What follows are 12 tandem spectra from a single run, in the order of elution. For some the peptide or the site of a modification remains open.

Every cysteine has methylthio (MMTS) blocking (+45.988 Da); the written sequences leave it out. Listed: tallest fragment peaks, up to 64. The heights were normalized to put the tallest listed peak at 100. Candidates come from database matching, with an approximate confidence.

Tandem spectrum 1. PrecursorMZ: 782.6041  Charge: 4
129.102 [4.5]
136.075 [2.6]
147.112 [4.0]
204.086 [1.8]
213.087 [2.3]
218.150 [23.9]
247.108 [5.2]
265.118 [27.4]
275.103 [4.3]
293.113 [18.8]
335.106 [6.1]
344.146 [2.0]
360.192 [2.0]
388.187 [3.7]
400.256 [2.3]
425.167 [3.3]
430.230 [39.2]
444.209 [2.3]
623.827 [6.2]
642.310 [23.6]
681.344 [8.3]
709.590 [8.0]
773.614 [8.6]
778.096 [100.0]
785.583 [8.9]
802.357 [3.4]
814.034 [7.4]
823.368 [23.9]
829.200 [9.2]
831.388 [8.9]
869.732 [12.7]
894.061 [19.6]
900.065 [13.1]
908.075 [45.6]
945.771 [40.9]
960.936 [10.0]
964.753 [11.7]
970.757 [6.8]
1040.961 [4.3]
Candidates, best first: {"EYIDDAEDKKPEDW[+31.9898]DKPEHIPDPDAK": 0.35}
Matched peaks:
ion	m/z
y1-H2O	129.102
Y immonium	136.075
y1	147.112
internal PD	213.087
y2	218.150
a2	265.118
b2-H2O	275.103
b2	293.113
internal IDD	344.146
b3-H2O	388.187
internal PDPD	425.167
y4	430.230
internal AEDK	444.209
y11++	623.827
y6	642.310
y12++	681.344
y21+++	831.388
y22+++	869.732
b22+++	900.065
y23+++	908.075
y24+++	945.771
y16++	960.936
b24+++	970.757

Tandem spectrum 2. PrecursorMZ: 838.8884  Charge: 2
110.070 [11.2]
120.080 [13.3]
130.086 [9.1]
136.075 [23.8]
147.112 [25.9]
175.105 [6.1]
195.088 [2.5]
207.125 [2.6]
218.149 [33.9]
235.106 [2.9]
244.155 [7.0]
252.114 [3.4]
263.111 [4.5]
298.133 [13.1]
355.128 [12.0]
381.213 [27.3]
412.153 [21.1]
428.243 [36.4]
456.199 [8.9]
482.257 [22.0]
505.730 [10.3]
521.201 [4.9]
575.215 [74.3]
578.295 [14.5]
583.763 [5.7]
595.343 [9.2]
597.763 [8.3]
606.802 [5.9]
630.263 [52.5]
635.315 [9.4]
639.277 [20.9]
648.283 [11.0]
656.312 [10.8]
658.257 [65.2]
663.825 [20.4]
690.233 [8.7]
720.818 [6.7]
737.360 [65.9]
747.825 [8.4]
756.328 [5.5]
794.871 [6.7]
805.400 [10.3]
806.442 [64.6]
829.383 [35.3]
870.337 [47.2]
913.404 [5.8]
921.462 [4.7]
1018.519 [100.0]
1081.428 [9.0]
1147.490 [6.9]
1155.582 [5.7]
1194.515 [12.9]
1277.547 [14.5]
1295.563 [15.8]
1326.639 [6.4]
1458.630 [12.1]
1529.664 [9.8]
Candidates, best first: {"SDFGGGHPDPNLTYAK at M+1": 0.99}
Source protein: PGM_PMM_II domain-containing protein (HPBE_LOCUS13939, A0A183FZ08)
Matched peaks:
ion	m/z
H immonium	110.070
F immonium	120.080
y1-NH3	130.086
Y immonium	136.075
y1	147.112
internal GH	195.088
y2	218.149
internal YA	235.106
y3	381.213
y4	482.257
b6	521.201
y10++	578.295
y5	595.343
b12++	597.763
y11++	606.802
a7	630.263
y12++	635.315
b13-H2O++	639.277
b13++	648.283
b7	658.257
y13++	663.825
b14-H2O++	720.818
y14++	737.360
b15-H2O++	756.328
y15++	794.871
y7	806.442
prec-H2O++	829.383
b9	870.337
y8	921.462
y9	1018.519
b11	1081.428
y10	1155.582
b12	1194.515
b13-H2O	1277.547
b13	1295.563
y13	1326.639
b14	1458.630
b15	1529.664

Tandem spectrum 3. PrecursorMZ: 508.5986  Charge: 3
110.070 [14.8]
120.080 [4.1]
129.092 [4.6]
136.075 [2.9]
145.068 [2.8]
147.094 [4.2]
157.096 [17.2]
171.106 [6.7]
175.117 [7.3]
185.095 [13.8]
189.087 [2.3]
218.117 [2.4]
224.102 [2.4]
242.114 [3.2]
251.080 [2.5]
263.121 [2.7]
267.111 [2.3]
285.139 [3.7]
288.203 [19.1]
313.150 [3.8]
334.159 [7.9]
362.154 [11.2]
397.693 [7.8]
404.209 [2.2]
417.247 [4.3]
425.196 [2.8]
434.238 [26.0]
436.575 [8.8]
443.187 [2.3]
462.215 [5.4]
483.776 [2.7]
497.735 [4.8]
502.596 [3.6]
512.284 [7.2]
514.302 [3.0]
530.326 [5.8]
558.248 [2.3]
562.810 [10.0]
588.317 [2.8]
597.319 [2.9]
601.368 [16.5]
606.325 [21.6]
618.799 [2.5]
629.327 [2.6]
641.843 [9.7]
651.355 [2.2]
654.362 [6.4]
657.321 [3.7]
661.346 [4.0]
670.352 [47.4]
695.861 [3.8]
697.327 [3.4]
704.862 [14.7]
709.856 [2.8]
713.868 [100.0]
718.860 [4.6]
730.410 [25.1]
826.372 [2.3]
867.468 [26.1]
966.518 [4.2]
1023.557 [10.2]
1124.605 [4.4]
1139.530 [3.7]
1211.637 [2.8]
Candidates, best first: {"PSGASTGVHEALELR": 0.99}
Source protein: Enolase (HPBE_LOCUS19274, A0A183GB30)
Matched peaks:
ion	m/z
H immonium	110.070
a2	157.096
y1	175.117
b2	185.095
internal ST	189.087
b3-H2O	224.102
b3	242.114
internal HE	267.111
y2	288.203
b4	313.150
b9++	397.693
y3	417.247
y7++	434.238
b10++	462.215
y8++	483.776
b11++	497.735
prec-H2O+++	502.596
y9++	512.284
y4	530.326
b7	558.248
y10++	562.810
y11-H2O++	597.319
y5	601.368
y11++	606.325
b13++	618.799
a8	629.327
y12++	641.843
b8	657.321
y13-H2O++	661.346
y13++	670.352
y14-H2O++	704.862
y14++	713.868
y6	730.410
y7	867.468
y9	1023.557
y10	1124.605
y11	1211.637

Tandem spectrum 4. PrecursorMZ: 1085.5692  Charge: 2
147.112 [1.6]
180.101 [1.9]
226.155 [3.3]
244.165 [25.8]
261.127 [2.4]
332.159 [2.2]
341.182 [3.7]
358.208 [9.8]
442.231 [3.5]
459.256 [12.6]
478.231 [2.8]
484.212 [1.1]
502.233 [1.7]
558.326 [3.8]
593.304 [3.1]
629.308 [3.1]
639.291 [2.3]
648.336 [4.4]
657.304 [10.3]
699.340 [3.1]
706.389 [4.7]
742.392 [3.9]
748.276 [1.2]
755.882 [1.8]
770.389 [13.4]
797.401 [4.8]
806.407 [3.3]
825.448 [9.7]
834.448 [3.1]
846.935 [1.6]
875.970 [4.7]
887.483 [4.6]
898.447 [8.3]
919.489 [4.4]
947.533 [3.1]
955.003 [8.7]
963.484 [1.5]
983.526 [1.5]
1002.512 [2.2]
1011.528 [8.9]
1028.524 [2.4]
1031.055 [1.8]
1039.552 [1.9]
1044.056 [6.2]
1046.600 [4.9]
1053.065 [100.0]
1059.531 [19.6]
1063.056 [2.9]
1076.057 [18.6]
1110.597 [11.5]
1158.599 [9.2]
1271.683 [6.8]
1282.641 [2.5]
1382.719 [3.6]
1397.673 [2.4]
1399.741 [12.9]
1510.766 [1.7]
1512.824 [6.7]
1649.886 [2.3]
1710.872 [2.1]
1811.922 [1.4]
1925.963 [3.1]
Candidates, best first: {"LM[+15.9949]ASTHIQLVGDDLTVTNPK at M+1": 0.99}
Source protein: Enolase (HPBE_LOCUS19274, A0A183GB30)
Matched peaks:
ion	m/z
y1	147.112
y2-H2O	226.155
y2	244.165
b2	261.127
y3-NH3	341.182
y3	358.208
y4-NH3	442.231
y4	459.256
b5-H2O	502.233
y5	558.326
b6-CH4SO	593.304
a6	629.308
b6-H2O	639.291
b6	657.304
b13++	699.340
b7-CH4SO	706.389
a7	742.392
b14++	755.882
b7	770.389
b15-H2O++	797.401
b15++	806.407
y15++	825.448
b8-CH4SO	834.448
b16-H2O++	846.935
y16++	875.970
y8	887.483
b8	898.447
y17++	919.489
b9-CH4SO	947.533
y18++	955.003
b18++	963.484
y9	1002.512
b9	1011.528
y19++	1028.524
b10-CH4SO	1046.600
prec-CH4SO++	1053.065
y10	1059.531
prec-H2O++	1076.057
b10	1110.597
y11	1158.599
y12	1271.683
b12	1282.641
y13-NH3	1382.719
b13	1397.673
y13	1399.741
b14	1510.766
y14	1512.824
y15	1649.886
b16	1710.872
b17	1811.922
b18	1925.963

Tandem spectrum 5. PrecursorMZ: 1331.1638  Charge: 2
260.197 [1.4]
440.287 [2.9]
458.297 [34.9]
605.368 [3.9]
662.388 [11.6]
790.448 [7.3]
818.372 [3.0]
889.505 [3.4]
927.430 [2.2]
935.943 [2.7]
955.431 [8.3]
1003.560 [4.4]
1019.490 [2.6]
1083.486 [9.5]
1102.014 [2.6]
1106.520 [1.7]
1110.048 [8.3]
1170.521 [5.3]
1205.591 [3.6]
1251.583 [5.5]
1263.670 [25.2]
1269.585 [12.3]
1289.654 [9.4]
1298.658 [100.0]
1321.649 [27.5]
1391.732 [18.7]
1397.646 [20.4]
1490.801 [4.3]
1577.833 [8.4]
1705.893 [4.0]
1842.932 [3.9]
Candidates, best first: {"VGAVDM[+15.9949]TQHQSVGAPYNVQGFPTIK at M+1": 0.99}
Source protein: Protein disulfide-isomerase A6 homolog (HPBE_LOCUS20511, A0A183GE00)
Matched peaks:
ion	m/z
y2	260.197
y4-H2O	440.287
y4	458.297
y5	605.368
y6	662.388
y7	790.448
b8	818.372
y8	889.505
b18-NH3++	927.430
b18++	935.943
b9	955.431
y9	1003.560
b10-CH4SO	1019.490
b10	1083.486
b21++	1102.014
b11-CH4SO	1106.520
y20++	1110.048
b11	1170.521
b12-CH4SO	1205.591
b12-H2O	1251.583
y11	1263.670
b12	1269.585
prec-CH4SO++	1298.658
prec-H2O++	1321.649
y13	1391.732
b14	1397.646
y14	1490.801
y15	1577.833
y16	1705.893
y17	1842.932

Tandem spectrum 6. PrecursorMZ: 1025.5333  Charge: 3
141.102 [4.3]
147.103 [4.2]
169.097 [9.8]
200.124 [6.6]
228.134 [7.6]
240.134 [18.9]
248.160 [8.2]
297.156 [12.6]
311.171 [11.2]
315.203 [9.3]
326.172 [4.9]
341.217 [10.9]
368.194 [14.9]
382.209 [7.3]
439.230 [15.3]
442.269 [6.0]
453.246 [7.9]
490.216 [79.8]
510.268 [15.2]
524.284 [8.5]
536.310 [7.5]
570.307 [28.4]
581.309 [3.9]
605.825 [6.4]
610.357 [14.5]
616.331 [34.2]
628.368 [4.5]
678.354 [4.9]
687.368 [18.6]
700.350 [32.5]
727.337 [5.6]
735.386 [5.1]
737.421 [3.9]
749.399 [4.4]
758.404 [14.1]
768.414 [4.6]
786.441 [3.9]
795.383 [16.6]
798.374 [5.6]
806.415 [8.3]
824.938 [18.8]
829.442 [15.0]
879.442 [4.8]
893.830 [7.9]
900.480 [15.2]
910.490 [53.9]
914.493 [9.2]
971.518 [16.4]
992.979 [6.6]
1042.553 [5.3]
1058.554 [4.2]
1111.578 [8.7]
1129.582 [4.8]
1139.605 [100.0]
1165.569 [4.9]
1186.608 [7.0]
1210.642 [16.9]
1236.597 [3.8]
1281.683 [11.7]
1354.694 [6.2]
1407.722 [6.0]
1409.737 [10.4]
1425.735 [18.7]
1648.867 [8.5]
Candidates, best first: {"NLITSVASGAGSAGPAAPAAGAAAPAAAAAAPAAETK at M+1": 0.99}
Source protein: Large ribosomal subunit protein P1 (HPBE_LOCUS16805, A0A183G5C8)
Matched peaks:
ion	m/z
internal PA-CO	141.102
internal PA	169.097
b2	228.134
internal PAA	240.134
y2	248.160
internal AGPA	297.156
internal AAPA	311.171
b3	341.217
internal PAAGA	368.194
internal PAAAA	382.209
internal PAAGAA	439.230
b4	442.269
internal PAAAAA	453.246
y13++	570.307
y14++	605.825
b6-H2O	610.357
y6	616.331
b6	628.368
y7	687.368
y8	758.404
b8	786.441
y20++	824.938
y9	829.442
y10	900.480
b10	914.493
b11	971.518
y12	1042.553
b12	1058.554
b13-H2O	1111.578
b13	1129.582
y13	1139.605
b14	1186.608
y14	1210.642
y15	1281.683
b16	1354.694
b17-H2O	1407.722
y17	1409.737
b17	1425.735
y20	1648.867

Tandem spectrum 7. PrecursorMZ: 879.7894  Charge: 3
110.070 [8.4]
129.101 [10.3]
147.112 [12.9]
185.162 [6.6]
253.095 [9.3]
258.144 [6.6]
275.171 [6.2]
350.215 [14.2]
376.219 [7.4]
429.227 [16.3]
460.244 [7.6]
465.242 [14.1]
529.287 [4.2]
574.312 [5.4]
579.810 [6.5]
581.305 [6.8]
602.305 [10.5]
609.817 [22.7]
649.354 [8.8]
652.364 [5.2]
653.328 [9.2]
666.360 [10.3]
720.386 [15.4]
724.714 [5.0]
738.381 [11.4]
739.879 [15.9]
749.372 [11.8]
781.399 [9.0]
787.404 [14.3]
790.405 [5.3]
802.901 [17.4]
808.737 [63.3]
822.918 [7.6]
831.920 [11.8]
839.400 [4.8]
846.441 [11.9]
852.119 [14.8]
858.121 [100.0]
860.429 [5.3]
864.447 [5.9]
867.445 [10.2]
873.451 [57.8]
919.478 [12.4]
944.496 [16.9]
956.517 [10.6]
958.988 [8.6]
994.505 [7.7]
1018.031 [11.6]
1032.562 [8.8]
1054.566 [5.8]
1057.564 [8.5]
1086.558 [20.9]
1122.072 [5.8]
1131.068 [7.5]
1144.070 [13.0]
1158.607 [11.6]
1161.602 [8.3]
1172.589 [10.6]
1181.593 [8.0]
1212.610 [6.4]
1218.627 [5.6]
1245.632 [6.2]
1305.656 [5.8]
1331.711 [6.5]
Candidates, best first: {"VIHDHFGIIEGLM[+15.9949]TTVHATTATQK at M+1": 0.99}
Source protein: Glyceraldehyde-3-phosphate dehydrogenase (HPBE_LOCUS4042, A0A3P7XJP6)
Matched peaks:
ion	m/z
H immonium	110.070
y1-H2O	129.101
y1	147.112
a2	185.162
internal HD	253.095
y2-NH3	258.144
y2	275.171
b3	350.215
y3	376.219
y8++	429.227
b8++	460.244
b4	465.242
y10++	529.287
a5	574.312
y11++	579.810
b10++	581.305
b5	602.305
b11++	609.817
y6	649.354
y12++	653.328
b12++	666.360
y7	720.386
y14++	738.381
b13++	739.879
b6	749.372
b14-H2O++	781.399
b14++	790.405
y15++	802.901
y22+++	808.737
b15-H2O++	831.920
prec-CH4SO+++	858.121
prec-H2O+++	873.451
b8	919.478
y18++	944.496
y9	956.517
b17++	958.988
b18++	994.505
y19++	1018.031
b9	1032.562
y20-CH4SO++	1054.566
y10	1057.564
y20++	1086.558
b21-H2O++	1122.072
b21++	1131.068
y21++	1144.070
y11	1158.607
b10	1161.602
b22-H2O++	1172.589
b22++	1181.593
y22++	1212.610
b11	1218.627
b23++	1245.632
y12	1305.656
b12	1331.711

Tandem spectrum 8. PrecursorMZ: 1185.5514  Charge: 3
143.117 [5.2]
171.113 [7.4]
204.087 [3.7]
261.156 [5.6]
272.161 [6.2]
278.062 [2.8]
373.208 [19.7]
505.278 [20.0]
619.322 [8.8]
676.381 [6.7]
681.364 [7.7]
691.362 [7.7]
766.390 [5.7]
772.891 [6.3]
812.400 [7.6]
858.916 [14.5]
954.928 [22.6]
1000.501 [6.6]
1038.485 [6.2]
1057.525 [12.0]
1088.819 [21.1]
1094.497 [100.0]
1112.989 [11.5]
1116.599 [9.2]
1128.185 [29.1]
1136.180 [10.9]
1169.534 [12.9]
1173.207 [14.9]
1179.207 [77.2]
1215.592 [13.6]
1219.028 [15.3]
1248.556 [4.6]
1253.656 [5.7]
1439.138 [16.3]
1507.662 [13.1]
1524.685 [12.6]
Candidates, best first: {"GLTPGLHGFHVHQYGDSTNGCISAGPHFNPFNK at M+2": 0.99}
Source protein: Superoxide dismutase [Cu-Zn] (HPBE_LOCUS362, A0A183F2J9)
Matched peaks:
ion	m/z
a2	143.117
b2	171.113
y2	261.156
b3	272.161
y4	505.278
y5	619.322
b7	676.381
b13++	691.362
y6	766.390
b14++	772.891
b16++	858.916
y8	1000.501
b20++	1038.485
y9	1057.525
y30+++	1094.497
b21++	1112.989
b11	1116.599
y31+++	1128.185
b22++	1169.534
prec-NH3+++	1179.207
y11	1215.592
y22++	1219.028
b24++	1248.556
b12	1253.656
y26++	1439.138
y27++	1507.662
b29++	1524.685

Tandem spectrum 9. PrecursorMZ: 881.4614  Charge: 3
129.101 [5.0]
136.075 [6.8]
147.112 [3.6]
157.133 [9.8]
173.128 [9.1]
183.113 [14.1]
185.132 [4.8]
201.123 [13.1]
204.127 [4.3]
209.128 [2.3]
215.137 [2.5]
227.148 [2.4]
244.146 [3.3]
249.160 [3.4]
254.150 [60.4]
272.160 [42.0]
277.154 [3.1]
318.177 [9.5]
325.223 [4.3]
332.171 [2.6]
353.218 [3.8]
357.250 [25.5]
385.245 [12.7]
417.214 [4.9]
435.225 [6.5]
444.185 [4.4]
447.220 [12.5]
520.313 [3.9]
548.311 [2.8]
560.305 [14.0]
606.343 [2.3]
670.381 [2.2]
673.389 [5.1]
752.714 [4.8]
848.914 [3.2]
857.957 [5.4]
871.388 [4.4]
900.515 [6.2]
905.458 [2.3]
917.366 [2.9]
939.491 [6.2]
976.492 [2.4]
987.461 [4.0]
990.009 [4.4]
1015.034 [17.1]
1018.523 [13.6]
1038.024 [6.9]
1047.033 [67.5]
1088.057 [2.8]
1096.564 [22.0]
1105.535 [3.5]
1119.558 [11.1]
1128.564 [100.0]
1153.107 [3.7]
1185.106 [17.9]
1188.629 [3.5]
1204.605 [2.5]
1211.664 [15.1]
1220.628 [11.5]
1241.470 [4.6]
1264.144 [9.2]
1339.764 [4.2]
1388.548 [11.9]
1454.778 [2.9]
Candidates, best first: {"LSAIYGGTYM[+15.9949]LDKPVDNLIIENGK at M+2": 0.99}
Source protein: Rab GDP dissociation inhibitor (HPBE_LOCUS9202, A0A183FNT2)
Matched peaks:
ion	m/z
y1-H2O	129.101
Y immonium	136.075
y1	147.112
a2	173.128
b2-H2O	183.113
b2	201.123
internal IY-CO	249.160
b3-H2O	254.150
b3	272.160
internal IY	277.154
y3	318.177
internal KPV	325.223
a4	357.250
b4	385.245
internal SAIY	435.225
y4	447.220
a5	520.313
b5	548.311
y5	560.305
y12++	670.381
y6	673.389
y15++	857.957
y8	900.515
y16++	939.491
y17++	990.009
y19-CH4SO++	1015.034
y18++	1018.523
y19-H2O++	1038.024
y19++	1047.033
y20-CH4SO++	1096.564
y20-H2O++	1119.558
y20++	1128.564
y21-CH4SO++	1153.107
y21++	1185.106
y22-CH4SO++	1188.629
y11	1211.664
y22++	1220.628
y23++	1264.144
y12	1339.764
y13	1454.778

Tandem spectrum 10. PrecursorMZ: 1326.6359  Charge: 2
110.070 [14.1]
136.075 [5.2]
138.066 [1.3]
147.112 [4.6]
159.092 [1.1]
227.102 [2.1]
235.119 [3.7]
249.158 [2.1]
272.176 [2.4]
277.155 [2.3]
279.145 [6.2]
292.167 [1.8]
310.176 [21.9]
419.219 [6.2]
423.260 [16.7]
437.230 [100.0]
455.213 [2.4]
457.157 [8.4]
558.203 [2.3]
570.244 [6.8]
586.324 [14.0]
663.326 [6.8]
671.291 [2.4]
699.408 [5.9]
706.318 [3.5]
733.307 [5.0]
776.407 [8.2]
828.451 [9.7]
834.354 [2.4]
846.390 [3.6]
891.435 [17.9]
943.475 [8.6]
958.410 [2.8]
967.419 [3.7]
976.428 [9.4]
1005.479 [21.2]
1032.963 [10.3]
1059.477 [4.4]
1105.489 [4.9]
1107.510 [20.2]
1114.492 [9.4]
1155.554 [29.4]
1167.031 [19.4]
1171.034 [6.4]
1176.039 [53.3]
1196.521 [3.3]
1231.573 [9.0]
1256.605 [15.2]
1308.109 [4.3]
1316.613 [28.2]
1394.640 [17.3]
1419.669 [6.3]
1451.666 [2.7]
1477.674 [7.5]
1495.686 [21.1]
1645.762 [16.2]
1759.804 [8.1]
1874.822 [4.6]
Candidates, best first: {"WIHPEIDNPEYTPDDELYLYK at M+2": 0.90}
Source protein: Calreticulin (crt, Q0VJ74)
Matched peaks:
ion	m/z
H immonium	110.070
Y immonium	136.075
y1	147.112
W immonium	159.092
internal PE	227.102
internal HP	235.119
internal LY-CO	249.158
a2	272.176
internal LY	277.155
y2-H2O	292.167
y2	310.176
b3-H2O	419.219
y3	423.260
b3	437.230
internal PEID	455.213
internal PDDE	457.157
internal PDDEL	570.244
y4	586.324
b5	663.326
y5	699.408
internal PDDELY	733.307
b6	776.407
y6	828.451
b7	891.435
y7	943.475
b16-H2O++	967.419
b16++	976.428
b8	1005.479
b17++	1032.963
b18-H2O++	1105.489
y18++	1107.510
b18++	1114.492
y9	1155.554
y19-H2O++	1167.031
b19++	1171.034
y19++	1176.039
b10	1231.573
y10	1256.605
prec-H2O++	1316.613
b11	1394.640
y11	1419.669
b12-H2O	1477.674
b12	1495.686
y13	1645.762
y14	1759.804
y15	1874.822

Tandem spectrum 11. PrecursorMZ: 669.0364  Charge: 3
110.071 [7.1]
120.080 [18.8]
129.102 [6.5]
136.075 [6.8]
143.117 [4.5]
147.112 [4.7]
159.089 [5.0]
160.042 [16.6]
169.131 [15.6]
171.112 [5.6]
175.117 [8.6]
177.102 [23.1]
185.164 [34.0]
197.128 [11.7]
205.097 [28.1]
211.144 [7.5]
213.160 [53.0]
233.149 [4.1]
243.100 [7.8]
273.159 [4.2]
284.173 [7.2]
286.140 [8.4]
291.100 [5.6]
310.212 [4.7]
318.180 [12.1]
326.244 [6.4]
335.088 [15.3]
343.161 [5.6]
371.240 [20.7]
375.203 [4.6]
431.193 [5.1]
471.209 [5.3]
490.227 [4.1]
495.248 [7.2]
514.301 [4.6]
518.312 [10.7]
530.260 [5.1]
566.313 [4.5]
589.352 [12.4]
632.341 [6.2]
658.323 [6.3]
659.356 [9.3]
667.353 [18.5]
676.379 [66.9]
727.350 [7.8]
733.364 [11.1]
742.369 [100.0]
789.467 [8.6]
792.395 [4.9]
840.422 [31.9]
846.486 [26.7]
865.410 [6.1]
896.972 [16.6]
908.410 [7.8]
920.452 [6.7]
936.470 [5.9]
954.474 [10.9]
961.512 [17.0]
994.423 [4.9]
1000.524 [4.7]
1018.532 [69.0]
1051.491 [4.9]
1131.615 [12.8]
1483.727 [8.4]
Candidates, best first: {"VILPVPAFN[+0.9840]VINGGSHAGNK": 0.80, "VILPVPAFNVIN[+0.9840]GGSHAGNK": 0.05}
These differ only in where the modification sits.
Source protein: Enolase (HPBE_LOCUS19274, A0A183GB30)
Matched peaks, taking the likeliest candidate:
ion	m/z
H immonium	110.071
F immonium	120.080
y1-H2O	129.102
y1	147.112
a2	185.164
b2	213.160
internal LPV	310.212
y3	318.180
b3	326.244
internal PAFN[+0.9840]	431.193
internal PAFN[+0.9840]V	530.260
y13++	658.323
y8	727.350
y15-H2O++	733.364
y15++	742.369
y17++	840.422
y18++	896.972
y10-H2O	936.470
y10	954.474
y15	1483.727

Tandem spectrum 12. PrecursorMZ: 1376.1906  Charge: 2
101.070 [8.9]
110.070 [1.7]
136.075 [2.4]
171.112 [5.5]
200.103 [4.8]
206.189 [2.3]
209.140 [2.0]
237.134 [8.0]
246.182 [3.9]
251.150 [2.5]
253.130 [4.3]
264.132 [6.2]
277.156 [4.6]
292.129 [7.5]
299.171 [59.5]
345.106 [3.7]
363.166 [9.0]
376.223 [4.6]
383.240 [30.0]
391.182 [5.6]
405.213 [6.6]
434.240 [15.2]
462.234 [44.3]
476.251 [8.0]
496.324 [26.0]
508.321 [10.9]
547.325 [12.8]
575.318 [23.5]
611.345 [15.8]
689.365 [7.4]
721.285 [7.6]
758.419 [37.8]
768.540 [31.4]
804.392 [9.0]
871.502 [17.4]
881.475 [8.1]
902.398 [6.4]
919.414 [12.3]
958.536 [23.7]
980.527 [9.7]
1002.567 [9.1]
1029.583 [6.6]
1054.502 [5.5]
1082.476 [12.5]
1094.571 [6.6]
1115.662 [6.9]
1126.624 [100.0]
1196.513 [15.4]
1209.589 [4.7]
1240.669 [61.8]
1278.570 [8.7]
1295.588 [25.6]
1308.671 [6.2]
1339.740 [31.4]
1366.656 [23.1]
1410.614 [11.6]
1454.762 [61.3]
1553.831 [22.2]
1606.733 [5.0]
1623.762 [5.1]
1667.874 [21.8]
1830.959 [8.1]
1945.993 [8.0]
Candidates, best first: {"VAQYINDDYNVDVNPASIFDIHVK at M+2": 0.90}
Source protein: Alpha-1,4 glucan phosphorylase (HPBE_LOCUS17290, A0A3P8EHV5)
Matched peaks:
ion	m/z
Q immonium	101.070
H immonium	110.070
Y immonium	136.075
b2	171.112
internal AQ	200.103
internal HV-CO	209.140
internal HV	237.134
y2	246.182
internal IH	251.150
internal QY-CO	264.132
internal YI	277.156
internal QY	292.129
b3	299.171
internal NDD	345.106
internal AQY	363.166
y3	383.240
internal QYI	405.213
a4	434.240
b4	462.234
internal AQYI	476.251
y4	496.324
a5	547.325
b5	575.318
y5	611.345
b6	689.365
y6	758.419
b7	804.392
y7	871.502
b8	919.414
y8	958.536
b9	1082.476
y10	1126.624
b10	1196.513
y11	1240.669
b11-NH3	1278.570
b11	1295.588
y12	1339.740
prec-NH3++	1366.656
b12	1410.614
y13	1454.762
y14	1553.831
y15	1667.874

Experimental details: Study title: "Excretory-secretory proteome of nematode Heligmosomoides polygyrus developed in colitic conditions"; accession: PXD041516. Sample: Heligmosomoides polygyrus bakeri. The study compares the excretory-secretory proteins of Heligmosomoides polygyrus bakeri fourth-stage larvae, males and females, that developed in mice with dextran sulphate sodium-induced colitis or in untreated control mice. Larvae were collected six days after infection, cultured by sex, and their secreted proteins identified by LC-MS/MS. Sample details: material: excretory-secretory products; time: L4 stage (6 days post infection). Cleavage enzyme: trypsin. MS instrument: LTQ Orbitrap Elite.